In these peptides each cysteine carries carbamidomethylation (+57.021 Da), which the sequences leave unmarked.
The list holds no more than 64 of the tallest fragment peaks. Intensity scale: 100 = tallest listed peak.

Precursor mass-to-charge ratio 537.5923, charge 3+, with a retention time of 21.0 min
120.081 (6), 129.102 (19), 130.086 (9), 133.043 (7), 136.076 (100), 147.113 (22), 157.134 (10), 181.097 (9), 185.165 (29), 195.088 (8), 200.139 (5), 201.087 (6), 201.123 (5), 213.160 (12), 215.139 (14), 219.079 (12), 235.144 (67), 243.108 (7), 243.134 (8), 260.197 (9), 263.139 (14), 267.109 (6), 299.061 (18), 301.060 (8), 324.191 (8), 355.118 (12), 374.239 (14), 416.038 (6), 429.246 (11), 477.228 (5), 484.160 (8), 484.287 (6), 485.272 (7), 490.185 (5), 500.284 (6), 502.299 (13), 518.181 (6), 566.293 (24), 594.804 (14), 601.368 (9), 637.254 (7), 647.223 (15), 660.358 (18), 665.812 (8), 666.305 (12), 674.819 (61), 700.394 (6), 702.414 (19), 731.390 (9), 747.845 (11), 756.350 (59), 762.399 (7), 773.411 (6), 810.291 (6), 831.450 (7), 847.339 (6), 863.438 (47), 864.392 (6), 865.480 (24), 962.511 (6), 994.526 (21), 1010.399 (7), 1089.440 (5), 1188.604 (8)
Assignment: VYCGHEYTVQNLK
Match confidence: 99%
Also possible: none
Modifications: only the fixed ones | Elemental formula: C71H107N19O22S | Share of listed intensity explained: 65% | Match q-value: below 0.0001 | From protein: hydroxyacylglutathione hydrolase (NEZAVI_LOCUS8203, A0A9P0HB29) | Species: Nezara viridula | Order not fixed by the main ion series: none
Fragment assignments: 136.076 immonium Y | 235.144 a2+ | 674.819 y11++ | 756.350 y12++ | 865.480 y7+ | 566.293 y9++ | 147.113 y1+ | 994.526 y8+ | 129.102 y1-H2O+ | 702.414 y6+ | 594.804 y10++ | 374.239 y3+ | 263.139 b2+ | 502.299 y4+ | 355.118 internal-CGH | 666.305 y11-NH3++ | 747.845 y12-NH3++ | 260.197 y2+ | 601.368 y5+ | 130.086 y1-NH3+ | 484.160 internal-CGHE | 195.088 internal-GH | 1188.604 y10+ | 665.812 y11-H2O++ | 133.043 immonium C(cam) | 1010.399 b8+ | 243.108 internal-QN | 485.272 y4-NH3+ | 267.109 internal-HE | 484.287 y4-H2O+ | 518.181 internal-YCGH | 201.123 internal-TV

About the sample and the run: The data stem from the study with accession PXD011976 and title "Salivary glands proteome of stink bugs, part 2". The origin of the sample is Nezara viridula. Recorded for this sample: material: salivary glands; sex and stage: mature female; extract: soluble protein extract, trypsin digest. Digestion protease: trypsin. Instrument of acquisition: Q Exactive Plus.